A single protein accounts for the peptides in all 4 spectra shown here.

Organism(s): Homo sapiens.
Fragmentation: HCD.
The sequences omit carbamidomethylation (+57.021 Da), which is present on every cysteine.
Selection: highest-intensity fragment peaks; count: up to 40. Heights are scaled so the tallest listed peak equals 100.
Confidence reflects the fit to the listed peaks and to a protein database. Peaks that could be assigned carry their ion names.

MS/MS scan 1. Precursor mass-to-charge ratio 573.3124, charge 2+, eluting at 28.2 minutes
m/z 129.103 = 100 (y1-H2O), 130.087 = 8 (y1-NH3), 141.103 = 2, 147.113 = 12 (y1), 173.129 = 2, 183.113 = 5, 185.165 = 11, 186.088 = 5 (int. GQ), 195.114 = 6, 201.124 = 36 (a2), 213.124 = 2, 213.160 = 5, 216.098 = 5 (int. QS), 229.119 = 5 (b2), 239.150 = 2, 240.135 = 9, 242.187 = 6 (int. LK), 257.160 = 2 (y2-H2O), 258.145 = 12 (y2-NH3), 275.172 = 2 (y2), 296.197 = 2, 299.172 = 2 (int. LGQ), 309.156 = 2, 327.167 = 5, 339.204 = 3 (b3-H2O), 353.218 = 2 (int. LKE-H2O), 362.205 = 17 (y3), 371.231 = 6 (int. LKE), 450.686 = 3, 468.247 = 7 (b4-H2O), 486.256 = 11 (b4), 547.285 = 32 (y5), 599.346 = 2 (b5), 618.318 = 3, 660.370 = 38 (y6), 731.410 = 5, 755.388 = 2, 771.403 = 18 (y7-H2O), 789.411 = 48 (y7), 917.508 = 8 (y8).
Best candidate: DLKELGQSQK
Probability: 99%
Competing matches: none

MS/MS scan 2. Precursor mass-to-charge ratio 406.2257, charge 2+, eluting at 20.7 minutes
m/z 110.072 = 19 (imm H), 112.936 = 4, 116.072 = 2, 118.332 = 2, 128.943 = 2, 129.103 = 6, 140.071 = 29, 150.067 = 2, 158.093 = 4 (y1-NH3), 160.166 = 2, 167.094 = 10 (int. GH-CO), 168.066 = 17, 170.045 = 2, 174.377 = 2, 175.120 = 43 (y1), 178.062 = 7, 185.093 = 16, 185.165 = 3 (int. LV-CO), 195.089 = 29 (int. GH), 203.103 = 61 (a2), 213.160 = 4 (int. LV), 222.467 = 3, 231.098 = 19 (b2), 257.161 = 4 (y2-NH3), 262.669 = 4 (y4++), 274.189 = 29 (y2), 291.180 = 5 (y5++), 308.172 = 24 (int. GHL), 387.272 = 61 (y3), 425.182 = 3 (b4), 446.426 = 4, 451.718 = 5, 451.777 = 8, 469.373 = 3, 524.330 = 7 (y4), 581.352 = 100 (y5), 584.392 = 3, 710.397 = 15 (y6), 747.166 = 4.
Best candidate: TEGHLVR
Probability: 99%
Competing matches: none

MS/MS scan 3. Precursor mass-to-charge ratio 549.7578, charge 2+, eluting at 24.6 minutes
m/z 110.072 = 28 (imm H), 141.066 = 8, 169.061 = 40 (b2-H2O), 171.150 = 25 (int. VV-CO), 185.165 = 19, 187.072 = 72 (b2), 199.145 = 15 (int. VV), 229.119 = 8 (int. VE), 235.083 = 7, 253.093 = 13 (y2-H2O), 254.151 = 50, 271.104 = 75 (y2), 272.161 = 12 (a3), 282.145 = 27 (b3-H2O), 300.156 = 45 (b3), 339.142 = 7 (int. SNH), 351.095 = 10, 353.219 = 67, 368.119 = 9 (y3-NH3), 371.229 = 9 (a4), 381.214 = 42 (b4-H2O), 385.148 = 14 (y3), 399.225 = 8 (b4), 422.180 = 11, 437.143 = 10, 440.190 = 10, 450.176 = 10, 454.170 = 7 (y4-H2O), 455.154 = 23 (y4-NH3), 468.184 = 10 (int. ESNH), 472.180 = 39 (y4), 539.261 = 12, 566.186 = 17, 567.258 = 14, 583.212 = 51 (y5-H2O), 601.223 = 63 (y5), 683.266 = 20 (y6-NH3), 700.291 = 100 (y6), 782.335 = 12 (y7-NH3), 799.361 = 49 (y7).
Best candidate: EGIVVESNHD
Probability: 99%
Competing matches: none

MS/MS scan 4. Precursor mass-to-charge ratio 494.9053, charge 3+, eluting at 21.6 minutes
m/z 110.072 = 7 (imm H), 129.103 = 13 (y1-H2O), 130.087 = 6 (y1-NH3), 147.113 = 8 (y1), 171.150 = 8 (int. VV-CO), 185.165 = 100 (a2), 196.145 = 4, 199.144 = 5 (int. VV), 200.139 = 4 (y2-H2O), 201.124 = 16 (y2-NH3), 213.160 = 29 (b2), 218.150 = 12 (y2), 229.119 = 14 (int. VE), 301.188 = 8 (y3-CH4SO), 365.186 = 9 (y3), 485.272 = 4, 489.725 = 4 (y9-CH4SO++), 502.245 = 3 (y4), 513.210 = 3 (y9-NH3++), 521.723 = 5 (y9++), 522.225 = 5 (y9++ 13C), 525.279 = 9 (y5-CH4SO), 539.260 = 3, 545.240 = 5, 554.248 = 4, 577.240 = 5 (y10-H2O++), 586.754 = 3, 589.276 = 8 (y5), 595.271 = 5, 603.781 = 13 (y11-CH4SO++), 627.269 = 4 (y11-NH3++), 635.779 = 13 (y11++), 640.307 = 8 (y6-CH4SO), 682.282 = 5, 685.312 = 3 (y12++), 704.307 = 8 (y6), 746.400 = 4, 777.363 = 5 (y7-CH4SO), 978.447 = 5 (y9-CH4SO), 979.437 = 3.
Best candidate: IVVESNHDSHM[+15.9949]AK
Probability: 99%
Competing matches: none

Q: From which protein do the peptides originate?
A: Na(+)/H(+) exchange regulatory cofactor NHE-RF3 (PDZK1, Q5T2W1).

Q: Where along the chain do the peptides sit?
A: TEGHLVR (30-36), DLKELGQSQK (101-110), EGIVVESNHD (486-495), IVVESNHDSHMAK (488-500).

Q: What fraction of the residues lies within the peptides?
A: Coverage = 32/519 residues = 6%.